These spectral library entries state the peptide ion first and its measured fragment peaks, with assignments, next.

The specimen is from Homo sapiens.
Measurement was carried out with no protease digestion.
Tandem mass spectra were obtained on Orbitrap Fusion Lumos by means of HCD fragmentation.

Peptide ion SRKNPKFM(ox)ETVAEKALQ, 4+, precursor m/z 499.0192
120.081|0.06 imm. F; 129.102|0.33; 130.050|0.15 y1-NH3
136.075|0.04; 147.076|0.19 y1; 155.117|0.04
173.092|0.05; 173.128|0.07; 178.253|0.64
178.263|0.60; 185.091|0.04; 201.086|0.04
231.097|0.07; 240.134|0.06; 260.160|0.05 y2
313.222|0.04 internal KAL; 314.514|0.06; 329.181|0.09 internal AEK
330.188|0.09 y6(2+); 348.531|0.04; 356.217|0.05 b6(2+)
369.530|0.10; 372.235|0.05 b3; 375.876|0.05
378.861|0.07 b9(3+); 379.535|0.04; 381.879|0.05
382.210|0.10; 385.208|0.16; 391.212|0.14
397.209|0.26; 400.218|0.21 internal AEKA; 400.536|0.06
400.871|0.06; 403.212|0.20; 406.540|0.32
408.899|0.04; 409.233|0.06; 412.544|0.20 b10(3+)
412.879|0.21 b10(3+) isotope; 424.229|0.06; 430.230|0.14
430.565|0.15; 436.232|0.04; 442.264|0.08 y4-NH3
459.292|0.19 y4; 471.269|0.11; 479.972|0.04
483.269|0.06; 483.518|0.11; 483.768|0.07
485.312|0.04; 486.277|0.13 b4; 491.098|0.05
491.267|0.06; 494.515|0.04 precursor-H2O(4+); 494.763|0.04 y9(2+)
495.011|0.06; 495.262|0.07; 503.268|0.16 b8(2+)
512.787|0.04; 513.302|0.29; 535.791|0.11
553.791|0.09; 564.304|0.04; 567.789|0.27 b9(2+)
570.326|0.04 y5-H2O; 572.632|0.06; 572.969|0.09
577.307|0.12; 578.638|0.10 b15(3+); 586.313|0.24
588.335|0.31 y5; 596.298|0.08; 598.404|0.05
604.317|0.05; 606.328|0.08; 609.307|0.37 b10-H2O(2+)
610.769|0.06; 612.371|0.09; 616.335|0.05 b16(3+)
616.667|0.06 b16(3+) isotope; 618.313|0.52 b10(2+); 622.653|0.04
626.842|0.04; 627.658|0.09; 627.994|0.13
634.800|0.05; 635.850|0.06; 642.345|0.04 y6-NH3
654.350|0.04; 658.845|0.07 b11-H2O(2+); 659.372|1.00 y6
667.849|0.17 b11(2+); 692.306|0.10; 711.425|0.06 b6
758.440|0.25 y7; 758.881|0.04 b13-H2O(2+); 767.889|0.09 b13(2+)
776.901|0.04
Chance of being right: 99%